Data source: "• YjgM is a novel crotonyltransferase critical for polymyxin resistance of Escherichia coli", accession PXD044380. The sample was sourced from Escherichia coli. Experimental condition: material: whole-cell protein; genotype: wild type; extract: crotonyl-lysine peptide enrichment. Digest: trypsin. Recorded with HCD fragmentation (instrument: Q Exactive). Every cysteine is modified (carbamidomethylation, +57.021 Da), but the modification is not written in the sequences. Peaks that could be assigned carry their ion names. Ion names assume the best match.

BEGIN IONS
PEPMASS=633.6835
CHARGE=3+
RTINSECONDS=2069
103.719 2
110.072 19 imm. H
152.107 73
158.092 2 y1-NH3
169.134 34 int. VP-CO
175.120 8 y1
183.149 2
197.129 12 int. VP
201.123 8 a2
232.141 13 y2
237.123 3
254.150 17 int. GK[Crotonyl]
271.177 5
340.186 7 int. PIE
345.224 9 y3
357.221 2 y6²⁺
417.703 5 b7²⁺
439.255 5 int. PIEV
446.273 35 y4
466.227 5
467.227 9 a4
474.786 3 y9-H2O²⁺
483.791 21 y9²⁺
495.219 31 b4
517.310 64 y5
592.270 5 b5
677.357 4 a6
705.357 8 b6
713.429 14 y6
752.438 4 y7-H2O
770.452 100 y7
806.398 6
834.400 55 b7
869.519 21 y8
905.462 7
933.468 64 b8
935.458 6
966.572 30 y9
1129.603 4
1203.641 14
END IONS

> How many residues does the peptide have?
17 amino acid residues.

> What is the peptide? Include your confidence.
1. DLEHPIEVPVGK[Crotonyl]ATLGR 99%

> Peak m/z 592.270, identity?
That's b5 at m/z 592.270, in other words the first 5 residues (DLEHP), charge 1+.

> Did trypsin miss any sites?
No.

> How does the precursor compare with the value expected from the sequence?
Calc. m/z 633.6827, error +1.3 ppm.